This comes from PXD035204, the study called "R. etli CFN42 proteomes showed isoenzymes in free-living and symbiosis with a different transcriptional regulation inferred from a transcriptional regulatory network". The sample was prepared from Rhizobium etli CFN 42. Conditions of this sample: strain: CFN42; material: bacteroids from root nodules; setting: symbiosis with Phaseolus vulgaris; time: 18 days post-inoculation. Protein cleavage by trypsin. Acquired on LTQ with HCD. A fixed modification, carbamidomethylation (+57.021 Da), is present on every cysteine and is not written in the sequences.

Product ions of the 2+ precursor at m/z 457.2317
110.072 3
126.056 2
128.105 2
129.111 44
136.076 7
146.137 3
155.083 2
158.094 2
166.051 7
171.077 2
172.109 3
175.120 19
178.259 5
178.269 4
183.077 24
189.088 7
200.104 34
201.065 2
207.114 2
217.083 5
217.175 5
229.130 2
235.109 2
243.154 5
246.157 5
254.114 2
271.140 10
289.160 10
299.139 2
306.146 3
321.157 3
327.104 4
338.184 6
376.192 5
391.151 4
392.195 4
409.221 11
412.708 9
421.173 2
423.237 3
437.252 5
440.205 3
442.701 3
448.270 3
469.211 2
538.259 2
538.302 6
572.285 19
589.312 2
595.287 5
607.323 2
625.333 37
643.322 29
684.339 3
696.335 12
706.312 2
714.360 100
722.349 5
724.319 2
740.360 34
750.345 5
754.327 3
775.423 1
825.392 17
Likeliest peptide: AQAAYYAR
Confidence in the match: firm, 99%
Lower-ranked matches: -
Formula: C41H60N12O12 | Calculated mass: 912.4454 Da | Precursor error: +3.8 ppm | Share of listed intensity explained: 51% | Backbone bonds with an ion: 6 of 7
Annotated peaks:
imm. Y: 136.076
y1-NH3: 158.094
a2: 172.109
y1: 175.120
b2-NH3: 183.077
b2: 200.104
int(AY-CO): 207.114
y2-NH3: 229.130
int(AY): 235.109
y2: 246.157
b3-NH3: 254.114
b3: 271.140
int(AAY): 306.146
y3-NH3: 392.195
y3: 409.221
int(AAYY): 469.211
y4: 572.285
y5: 643.322
y6: 714.360
y7-NH3: 825.392